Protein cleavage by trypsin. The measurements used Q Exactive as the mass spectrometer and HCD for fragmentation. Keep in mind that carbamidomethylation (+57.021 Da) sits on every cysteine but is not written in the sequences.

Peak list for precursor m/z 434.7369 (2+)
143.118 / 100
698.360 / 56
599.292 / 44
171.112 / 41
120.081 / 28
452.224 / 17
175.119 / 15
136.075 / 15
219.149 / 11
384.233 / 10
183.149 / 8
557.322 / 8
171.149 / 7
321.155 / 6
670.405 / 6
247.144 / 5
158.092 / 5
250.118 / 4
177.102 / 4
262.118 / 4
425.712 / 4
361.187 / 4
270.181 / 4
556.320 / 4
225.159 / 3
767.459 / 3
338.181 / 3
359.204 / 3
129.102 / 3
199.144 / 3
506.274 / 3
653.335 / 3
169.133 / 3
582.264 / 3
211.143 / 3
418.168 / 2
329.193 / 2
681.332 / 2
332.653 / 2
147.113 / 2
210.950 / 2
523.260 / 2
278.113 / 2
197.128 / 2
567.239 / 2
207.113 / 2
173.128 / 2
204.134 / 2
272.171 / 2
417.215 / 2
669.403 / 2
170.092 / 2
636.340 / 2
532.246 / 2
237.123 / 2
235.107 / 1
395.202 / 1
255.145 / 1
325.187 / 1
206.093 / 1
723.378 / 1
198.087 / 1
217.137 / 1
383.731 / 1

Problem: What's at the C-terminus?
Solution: R, that is, arginine.

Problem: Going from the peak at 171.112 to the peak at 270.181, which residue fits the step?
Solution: For a gap of 99.069, the match is valine (V), with residue mass 99.068.

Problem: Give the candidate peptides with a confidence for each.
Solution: AVVFNYR
Chance of being right: 99%

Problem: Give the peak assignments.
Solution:
- a2, 143.118
- y5, 698.360
- y4, 599.292
- b2, 171.112
- immonium F, 120.081
- y3, 452.224
- y1, 175.119
- immonium Y, 136.075
- internal VF-28, 219.149
- internal VV-28, 171.149
- y2-17, 321.155
- internal VF, 247.144
- y1-17, 158.092
- internal NY-28, 250.118
- internal FN, 262.118
- internal VFN, 361.187
- b3, 270.181
- y2, 338.181
- internal VV, 199.144
- y4-17, 582.264
- y5-17, 681.332
- internal NY, 278.113